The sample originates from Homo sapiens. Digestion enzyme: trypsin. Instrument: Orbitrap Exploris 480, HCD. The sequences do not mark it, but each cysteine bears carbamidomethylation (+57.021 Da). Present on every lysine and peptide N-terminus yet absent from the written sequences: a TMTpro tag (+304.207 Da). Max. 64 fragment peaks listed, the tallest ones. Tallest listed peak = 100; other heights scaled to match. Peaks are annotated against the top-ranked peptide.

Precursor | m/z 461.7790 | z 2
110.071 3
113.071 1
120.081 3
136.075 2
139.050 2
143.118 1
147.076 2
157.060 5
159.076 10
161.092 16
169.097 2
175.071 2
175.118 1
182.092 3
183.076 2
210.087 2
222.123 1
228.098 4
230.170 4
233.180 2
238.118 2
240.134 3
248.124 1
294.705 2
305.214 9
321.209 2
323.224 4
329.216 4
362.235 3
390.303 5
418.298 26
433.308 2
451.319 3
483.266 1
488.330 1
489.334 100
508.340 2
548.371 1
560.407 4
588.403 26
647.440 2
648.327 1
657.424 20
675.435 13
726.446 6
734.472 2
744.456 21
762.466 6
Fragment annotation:
y2: 161.09
y3: 248.12
b1: 418.30
b2: 489.33
b3: 588.40
b4: 675.44
b5: 762.47
b4-H2O: 657.42
b5-H2O: 744.46
a1: 390.30
a3: 560.41
a4: 647.44
a5: 734.47
internal-SS-CO: 147.08
internal-SS-H2O: 157.06
internal-SA: 159.08
internal-SS: 175.07
tag ion: 305.21
Peptide call: LAVSSAA (80%)